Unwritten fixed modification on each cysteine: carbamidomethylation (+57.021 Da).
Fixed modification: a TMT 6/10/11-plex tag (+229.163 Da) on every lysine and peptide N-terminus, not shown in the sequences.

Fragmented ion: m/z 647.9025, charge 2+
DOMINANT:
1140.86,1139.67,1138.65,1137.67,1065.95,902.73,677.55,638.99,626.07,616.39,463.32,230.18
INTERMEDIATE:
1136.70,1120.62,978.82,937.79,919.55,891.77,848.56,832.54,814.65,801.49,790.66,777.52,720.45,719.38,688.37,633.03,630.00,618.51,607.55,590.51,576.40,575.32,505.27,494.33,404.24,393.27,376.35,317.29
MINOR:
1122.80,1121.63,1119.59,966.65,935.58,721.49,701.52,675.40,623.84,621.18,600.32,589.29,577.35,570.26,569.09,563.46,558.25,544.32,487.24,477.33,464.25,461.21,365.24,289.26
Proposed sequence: SSTLTLSK (prob. 0.99)
Modified residues: only the fixed ones
Formula: C51[13C]8H105N11[15N]2O18
Matched intensity: 40%
Cleavages seen: 7 of 7
Precursor neutral mass: 1293.790 Da
Specificity: one end was not made by the enzyme
Stretches of unproven order: none
Interpreted peaks: precursor-H2O++ 638.99; y4 677.55; y2 463.32; b4 618.51; y3 576.40; b5 719.38; y5 790.66; y7 978.82; b3 505.27; y1 or a2 376.35; y6 891.77; b6 832.54; b7 919.55; b6-H2O 814.65; b1 317.29; b2 404.24; b5-H2O 701.52; b4-H2O 600.32; a3 477.33; b3-H2O 487.24; a1 289.26; y2 isotope 464.25; y3 isotope 577.35

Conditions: Sample origin: Homo sapiens. Sample conditions: material: bronchoalveolar lavage fluid supernatant; mixed groups: active TB pretreatment and end of treatment in one TMT set; extract: albumin and IgG depleted, C18 StageTip fractionated peptides; fraction: fraction 5. Proteins were cut into peptides with trypsin. Spectra were acquired by CID fragmentation; the instrument was Orbitrap Fusion Lumos. Fragments were measured at unit resolution, so match them within 0.5 m/z.